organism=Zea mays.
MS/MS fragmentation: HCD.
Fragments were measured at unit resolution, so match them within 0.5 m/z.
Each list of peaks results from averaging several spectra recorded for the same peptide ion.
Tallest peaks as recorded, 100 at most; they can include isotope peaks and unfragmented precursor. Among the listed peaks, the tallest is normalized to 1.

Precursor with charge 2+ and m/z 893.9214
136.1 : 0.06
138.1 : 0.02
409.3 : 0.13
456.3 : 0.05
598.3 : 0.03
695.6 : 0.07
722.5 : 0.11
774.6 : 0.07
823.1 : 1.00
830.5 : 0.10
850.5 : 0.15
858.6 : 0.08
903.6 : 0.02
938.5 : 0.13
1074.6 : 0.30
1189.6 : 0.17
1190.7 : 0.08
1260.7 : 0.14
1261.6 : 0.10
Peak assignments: 823.1: y15^2; 1074.6: y9; 1189.6: y10; 850.5: y7; 1260.7: y11; 409.3: y3; 722.5: y6; 1261.6: y11 M+1; 1190.7: y10 M+1; 858.6: y16^2; 695.6: y12^2; 774.6: y14^2; 598.3: b7
Leading candidate: AAPSAEADHSQALESFR
Match probability: 99%
PTMs: none | Molecular formula: C75H115N23O28